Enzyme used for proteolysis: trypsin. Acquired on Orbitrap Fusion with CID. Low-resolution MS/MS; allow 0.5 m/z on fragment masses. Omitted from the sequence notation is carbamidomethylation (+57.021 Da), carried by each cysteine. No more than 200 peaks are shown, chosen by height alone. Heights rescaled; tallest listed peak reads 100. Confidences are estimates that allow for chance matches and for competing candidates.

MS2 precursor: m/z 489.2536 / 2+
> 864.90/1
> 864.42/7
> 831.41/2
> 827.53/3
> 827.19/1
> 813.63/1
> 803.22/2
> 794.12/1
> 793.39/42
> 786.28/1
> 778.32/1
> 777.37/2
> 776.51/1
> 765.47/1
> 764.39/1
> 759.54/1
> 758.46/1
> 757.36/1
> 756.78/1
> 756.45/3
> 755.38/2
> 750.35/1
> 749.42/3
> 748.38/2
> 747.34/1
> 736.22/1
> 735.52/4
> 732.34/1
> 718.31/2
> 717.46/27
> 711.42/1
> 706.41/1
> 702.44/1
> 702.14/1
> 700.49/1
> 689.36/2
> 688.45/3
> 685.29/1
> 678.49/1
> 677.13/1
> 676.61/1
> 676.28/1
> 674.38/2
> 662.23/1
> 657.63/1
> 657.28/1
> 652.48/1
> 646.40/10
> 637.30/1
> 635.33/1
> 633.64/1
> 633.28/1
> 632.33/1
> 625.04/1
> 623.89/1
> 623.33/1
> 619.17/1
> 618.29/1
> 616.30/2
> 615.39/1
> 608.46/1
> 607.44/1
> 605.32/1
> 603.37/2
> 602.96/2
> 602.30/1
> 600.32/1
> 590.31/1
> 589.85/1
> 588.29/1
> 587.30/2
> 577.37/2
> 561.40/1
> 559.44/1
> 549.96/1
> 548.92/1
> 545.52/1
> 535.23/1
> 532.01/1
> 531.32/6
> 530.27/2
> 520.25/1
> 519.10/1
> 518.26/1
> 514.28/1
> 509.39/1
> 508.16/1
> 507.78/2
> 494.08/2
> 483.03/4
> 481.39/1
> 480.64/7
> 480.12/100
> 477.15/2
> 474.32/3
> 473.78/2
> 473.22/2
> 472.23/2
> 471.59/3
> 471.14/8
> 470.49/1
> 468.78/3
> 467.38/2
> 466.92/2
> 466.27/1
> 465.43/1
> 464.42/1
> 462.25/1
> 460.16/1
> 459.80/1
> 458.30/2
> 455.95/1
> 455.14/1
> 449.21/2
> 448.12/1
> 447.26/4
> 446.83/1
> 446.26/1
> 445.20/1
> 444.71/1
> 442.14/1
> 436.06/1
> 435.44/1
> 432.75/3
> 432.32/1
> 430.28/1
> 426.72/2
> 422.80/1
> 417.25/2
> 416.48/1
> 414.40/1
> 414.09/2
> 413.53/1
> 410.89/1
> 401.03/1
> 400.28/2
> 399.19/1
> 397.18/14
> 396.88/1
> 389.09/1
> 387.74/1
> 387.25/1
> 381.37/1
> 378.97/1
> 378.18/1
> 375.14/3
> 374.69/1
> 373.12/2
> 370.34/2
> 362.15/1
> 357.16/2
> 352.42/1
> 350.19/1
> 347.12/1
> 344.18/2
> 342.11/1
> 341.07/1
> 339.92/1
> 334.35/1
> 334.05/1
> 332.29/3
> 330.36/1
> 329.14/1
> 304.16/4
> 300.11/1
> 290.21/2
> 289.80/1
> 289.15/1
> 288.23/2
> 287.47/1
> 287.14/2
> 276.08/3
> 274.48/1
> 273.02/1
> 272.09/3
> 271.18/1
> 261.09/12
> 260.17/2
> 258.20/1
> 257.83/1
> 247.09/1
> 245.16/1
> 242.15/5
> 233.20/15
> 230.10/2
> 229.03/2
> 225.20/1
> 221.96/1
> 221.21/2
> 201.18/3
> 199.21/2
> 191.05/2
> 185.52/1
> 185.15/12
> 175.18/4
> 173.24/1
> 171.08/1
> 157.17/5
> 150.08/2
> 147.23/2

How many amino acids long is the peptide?
8 residues in total.

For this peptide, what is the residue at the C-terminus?
Arginine, i.e. R.

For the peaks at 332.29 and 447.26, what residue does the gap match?
Observed 114.97, residue mass 115.03, matched to aspartate (D).

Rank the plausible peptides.
LAFDNLER
Match probability: 99%

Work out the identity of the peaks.
175.18 is y1; 185.15 is b2; 332.29 is b3; 397.18 is y6²⁺; 432.75 is y7²⁺; 447.26 is b4; 448.12 is b4 iso1; 480.12 is precursor-H2O²⁺; 531.32 is y4; 646.40 is y5; 674.38 is b6; 793.39 is y6; 864.42 is y7

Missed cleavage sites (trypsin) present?
There are none.